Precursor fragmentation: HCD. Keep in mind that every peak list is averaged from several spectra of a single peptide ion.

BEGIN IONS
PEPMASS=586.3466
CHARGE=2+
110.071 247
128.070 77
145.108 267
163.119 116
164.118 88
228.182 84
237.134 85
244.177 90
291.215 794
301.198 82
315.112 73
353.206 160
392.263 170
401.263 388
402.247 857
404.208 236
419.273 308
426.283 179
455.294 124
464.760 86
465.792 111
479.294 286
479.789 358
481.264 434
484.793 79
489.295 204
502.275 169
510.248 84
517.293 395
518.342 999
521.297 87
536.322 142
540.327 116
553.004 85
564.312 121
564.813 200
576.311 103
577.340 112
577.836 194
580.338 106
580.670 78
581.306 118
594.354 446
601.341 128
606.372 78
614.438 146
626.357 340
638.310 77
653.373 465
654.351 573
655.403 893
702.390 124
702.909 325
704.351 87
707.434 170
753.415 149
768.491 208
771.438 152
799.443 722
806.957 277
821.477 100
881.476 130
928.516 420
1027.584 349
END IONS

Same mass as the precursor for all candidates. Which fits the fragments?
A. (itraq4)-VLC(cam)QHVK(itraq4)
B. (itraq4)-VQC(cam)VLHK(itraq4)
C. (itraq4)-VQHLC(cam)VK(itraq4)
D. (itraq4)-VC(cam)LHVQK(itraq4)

Answer: D ((itraq4)-VC(cam)LHVQK(itraq4)).

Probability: 0.99
Annotation:
110.071	imm. H
145.108	whole tag
237.134	internal HV
244.177	b1
291.215	y1
401.263	y2-H2O
402.247	y2-NH3
404.208	b2
419.273	y2
464.760	y6^2
489.295	a3
510.248	internal C(cam)LHV
517.293	b3
518.342	y3
577.340	precursor-H2O^2
577.836	precursor-NH3^2
626.357	a4
654.351	b4
655.403	y4
753.415	b5
768.491	y5
881.476	b6
928.516	y6